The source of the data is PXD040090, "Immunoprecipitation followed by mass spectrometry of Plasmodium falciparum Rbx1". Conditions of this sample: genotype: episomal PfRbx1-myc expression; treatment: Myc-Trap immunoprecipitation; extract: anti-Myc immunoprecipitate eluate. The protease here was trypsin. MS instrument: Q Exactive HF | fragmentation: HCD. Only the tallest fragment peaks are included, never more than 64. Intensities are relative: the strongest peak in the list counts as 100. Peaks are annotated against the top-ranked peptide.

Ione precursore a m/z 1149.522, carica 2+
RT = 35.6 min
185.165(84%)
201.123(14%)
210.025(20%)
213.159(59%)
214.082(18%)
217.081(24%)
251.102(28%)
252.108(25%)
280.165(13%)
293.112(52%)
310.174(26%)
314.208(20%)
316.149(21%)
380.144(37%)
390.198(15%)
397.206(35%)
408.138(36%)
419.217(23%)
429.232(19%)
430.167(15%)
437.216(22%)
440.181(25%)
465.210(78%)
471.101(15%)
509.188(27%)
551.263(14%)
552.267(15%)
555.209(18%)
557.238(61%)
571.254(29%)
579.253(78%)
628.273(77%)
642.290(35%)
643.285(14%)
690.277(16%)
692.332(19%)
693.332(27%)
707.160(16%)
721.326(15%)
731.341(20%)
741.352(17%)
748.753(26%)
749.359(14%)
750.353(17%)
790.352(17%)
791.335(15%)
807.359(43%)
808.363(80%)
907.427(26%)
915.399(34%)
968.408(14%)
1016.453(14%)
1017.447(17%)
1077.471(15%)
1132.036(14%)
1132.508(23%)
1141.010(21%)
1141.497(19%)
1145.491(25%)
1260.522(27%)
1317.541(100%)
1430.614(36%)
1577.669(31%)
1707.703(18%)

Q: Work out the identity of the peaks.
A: 310.174 y2 +YK; 397.206 y3 +S; 557.238 y4 +C(+57.02); 628.273 y5 +A; 741.352 y6 +I; 915.399 y7 +C(+71.04); 1016.453 y8 +T; 1145.491 y9 +E; 1260.522 y10 +D; 1317.541 y11 +G; 1430.614 y12 +L; 1577.669 y13 +F; 213.159 b2 +LV; 314.208 b3 +T; 429.232 b4 +D; 721.326 b6 +YE; 185.165 a2; 1141.010 p-17(2+); 316.149 int. VTD; 380.144 int. TDY; 390.198 int. EFL; 408.138 int. DYE; 440.181 int. YEF; 509.188 int. TDYE; 555.209 int. DYEF

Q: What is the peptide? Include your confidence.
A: LVTDYEFLGDETC(+71.04)IAC(+57.02)SYK [90%]

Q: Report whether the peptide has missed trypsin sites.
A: No missed cleavages.